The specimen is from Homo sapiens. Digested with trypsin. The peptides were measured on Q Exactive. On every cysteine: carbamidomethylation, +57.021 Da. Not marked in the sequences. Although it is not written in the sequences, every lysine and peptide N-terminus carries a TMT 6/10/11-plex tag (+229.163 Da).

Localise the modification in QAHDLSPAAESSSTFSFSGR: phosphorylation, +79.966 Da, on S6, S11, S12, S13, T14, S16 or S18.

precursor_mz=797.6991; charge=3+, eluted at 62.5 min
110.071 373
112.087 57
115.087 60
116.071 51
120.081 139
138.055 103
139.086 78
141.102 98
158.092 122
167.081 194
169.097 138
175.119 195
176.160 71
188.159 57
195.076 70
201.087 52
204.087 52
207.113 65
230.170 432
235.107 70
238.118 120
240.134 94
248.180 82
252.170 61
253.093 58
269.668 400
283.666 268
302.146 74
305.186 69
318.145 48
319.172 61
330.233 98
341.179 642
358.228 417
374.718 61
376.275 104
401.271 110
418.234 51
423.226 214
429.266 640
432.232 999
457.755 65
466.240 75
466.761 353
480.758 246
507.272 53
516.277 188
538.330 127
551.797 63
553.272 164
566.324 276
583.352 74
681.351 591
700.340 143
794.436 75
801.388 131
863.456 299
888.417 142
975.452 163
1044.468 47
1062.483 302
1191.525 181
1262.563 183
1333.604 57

S6 carries the modification: QAHDLS[Phospho]PAAESSSTFSFSGR. Compatible with y10 at 1062.483, y11 at 1191.525 and y12 at 1262.563: S6. Not compatible: S11. ion(s): y10 at 1062.483, y11 at 1191.525 and y12 at 1262.563 | fits: S6 | does not fit: S12. When tested against y10 at 1062.483, y11 at 1191.525 and y12 at 1262.563, the placement at S6 holds and the placement at S13 does not.

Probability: 99%
Interpreted peaks: Imm-H = 110.071, Imm-R-17 = 112.087, Imm-F = 120.081, internal PA-28 = 141.102, y1-17 = 158.092, internal PA = 169.097, y1 = 175.119, internal AE = 201.087, internal FS-28 = 207.113, intact tag = 230.170, internal FS = 235.107, internal PAA = 240.134, internal HD = 253.093, b3^2 = 283.666, y3-17 = 302.146, y3 = 319.172, a1 = 330.233, b4^2 = 341.179, b1 = 358.228, a2 = 401.271, b2 = 429.266, b6-98^2 = 432.232, y4 = 466.240, b7-98^2 = 480.758, b8-98^2 = 516.277, a3 = 538.330, b9-98^2 = 551.797, y5 = 553.272, b3 = 566.324, b4 = 681.351, y6 = 700.340, b5 = 794.436, y7 = 801.388, b6-98 = 863.456, y8 = 888.417, y9 = 975.452, y10-18 = 1044.468, y10 = 1062.483, y11 = 1191.525, y12 = 1262.563, y13 = 1333.604